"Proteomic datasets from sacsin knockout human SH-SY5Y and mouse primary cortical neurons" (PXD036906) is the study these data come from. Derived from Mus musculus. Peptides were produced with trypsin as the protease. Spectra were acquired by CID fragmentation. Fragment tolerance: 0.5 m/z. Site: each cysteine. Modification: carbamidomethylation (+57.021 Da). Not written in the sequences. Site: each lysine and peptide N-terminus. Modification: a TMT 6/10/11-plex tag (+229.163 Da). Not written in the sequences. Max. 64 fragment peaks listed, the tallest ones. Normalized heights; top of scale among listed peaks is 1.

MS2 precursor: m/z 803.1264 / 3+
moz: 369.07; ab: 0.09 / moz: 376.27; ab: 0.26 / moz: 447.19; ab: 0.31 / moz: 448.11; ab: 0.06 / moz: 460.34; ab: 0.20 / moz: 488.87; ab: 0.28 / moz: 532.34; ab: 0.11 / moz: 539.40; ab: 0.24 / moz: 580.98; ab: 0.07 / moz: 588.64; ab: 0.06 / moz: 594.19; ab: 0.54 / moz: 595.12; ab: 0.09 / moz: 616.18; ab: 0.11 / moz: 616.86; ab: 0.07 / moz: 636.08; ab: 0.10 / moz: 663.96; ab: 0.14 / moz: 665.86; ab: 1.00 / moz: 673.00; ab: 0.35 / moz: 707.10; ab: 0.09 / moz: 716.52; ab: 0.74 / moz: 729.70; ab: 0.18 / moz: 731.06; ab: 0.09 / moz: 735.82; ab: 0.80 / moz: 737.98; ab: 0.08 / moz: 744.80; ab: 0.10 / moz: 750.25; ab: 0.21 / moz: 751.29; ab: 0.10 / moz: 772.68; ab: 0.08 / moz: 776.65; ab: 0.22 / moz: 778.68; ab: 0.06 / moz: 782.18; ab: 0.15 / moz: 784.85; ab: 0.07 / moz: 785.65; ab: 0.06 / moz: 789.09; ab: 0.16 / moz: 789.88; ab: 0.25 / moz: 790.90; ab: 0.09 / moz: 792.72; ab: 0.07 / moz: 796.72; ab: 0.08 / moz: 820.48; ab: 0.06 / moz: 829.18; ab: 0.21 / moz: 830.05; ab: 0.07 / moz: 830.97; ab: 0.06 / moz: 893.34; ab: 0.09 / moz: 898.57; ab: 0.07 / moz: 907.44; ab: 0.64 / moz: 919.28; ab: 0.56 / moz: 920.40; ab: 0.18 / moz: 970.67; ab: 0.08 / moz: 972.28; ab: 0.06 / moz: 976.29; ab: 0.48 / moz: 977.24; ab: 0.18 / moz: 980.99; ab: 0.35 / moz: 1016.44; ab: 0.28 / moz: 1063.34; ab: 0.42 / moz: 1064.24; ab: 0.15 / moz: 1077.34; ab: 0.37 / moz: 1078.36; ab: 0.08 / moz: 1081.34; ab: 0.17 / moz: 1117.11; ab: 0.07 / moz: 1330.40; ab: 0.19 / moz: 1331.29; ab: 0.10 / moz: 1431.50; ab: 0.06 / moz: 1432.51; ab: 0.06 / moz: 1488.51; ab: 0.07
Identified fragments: 447.19 y_2 +AK | 594.19 y_3 +F | 919.28 y_6 +PDI | 460.34 y_6²⁺ | 976.29 y_7 +G | 1077.34 y_8 +T | 588.64 y_9²⁺ +V | 673.00 y_11²⁺ +PA | 829.18 y_14²⁺ +PTD | 636.08 b_4 | 750.25 b_5 +N | 1063.34 b_8 +PTD | 616.18 b_10²⁺ +PA | 1330.40 b_11 +V | 665.86 b_11²⁺ | 1431.50 b_12 +T | 716.52 b_12²⁺ | 1488.51 b_13 +G | 744.80 b_13²⁺ | 907.44 b_16²⁺ +PDI | 980.99 b_17²⁺ +F | 1016.44 b_18²⁺ +A | 735.82 b_13-H2O²⁺ | 707.10 y_4 or b_12-H2O²⁺ | 448.11 y_2 13C | 595.12 y_3 13C | 751.29 b_5 13C | 977.24 y_7 13C | 1064.24 b_8 13C | 1078.36 y_8 13C | 1331.29 b_11 13C | 1432.51 b_12 13C
ID: PLPVNPTDPAVTGPDIFAK - high, 99%
Elemental formula: C106[13C]8H181N23[15N]2O31
Precursor error: +0.4 ppm
Cleavages seen: 10 of 18
Organism: Mus musculus
Order not fixed by the main ion series: P1-V4, P6-D8, P9-A10, P14-I16